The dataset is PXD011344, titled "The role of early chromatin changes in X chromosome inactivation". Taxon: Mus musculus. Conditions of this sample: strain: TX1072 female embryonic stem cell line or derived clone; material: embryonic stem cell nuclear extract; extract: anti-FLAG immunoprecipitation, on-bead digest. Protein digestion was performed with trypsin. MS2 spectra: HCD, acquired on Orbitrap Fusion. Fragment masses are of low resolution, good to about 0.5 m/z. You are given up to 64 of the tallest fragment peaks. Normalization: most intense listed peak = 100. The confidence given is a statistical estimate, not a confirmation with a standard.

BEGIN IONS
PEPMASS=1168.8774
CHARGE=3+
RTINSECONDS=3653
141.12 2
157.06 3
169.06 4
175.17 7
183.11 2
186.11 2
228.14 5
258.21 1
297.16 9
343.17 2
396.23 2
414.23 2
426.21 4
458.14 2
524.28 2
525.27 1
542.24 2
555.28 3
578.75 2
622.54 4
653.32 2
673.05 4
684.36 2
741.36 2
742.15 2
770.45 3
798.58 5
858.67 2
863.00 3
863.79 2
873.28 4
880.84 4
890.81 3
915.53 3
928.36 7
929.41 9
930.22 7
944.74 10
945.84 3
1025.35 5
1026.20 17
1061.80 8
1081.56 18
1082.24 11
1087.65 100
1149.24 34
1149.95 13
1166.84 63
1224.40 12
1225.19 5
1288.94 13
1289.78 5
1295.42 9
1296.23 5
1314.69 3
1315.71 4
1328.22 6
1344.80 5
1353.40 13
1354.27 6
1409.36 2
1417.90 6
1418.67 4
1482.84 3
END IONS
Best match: SSAPAQEEEEDPLAYYENHTSQIEIVRQDR
Confidence: very high, 99%
Modified residues: none | Molecular formula: C148H226N42O57 | Theoretical neutral mass: 3503.6077 Da | Precursor mass error: +0.8 ppm | Explained intensity: 58% | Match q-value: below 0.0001 | Taxon: Mus musculus | Observed mass: 3503.610 Da
Peak identities: 915.53: y7, 622.54: y10++, 1344.80: y11, 673.05: y11++, 798.58: y13++, 863.00: y14++, 944.74: y15++, 1026.20: y16++, 1061.80: y17++, 1166.84: y19++, 1224.40: y20++, 1288.94: y21++, 1353.40: y22++, 1417.90: y23++, 1087.65: y27+++, 343.17: b4, 414.23: b5, 542.24: b6, 929.41: b9, 1295.42: b23++, 228.14: b3-H2O, 524.28: b6-H2O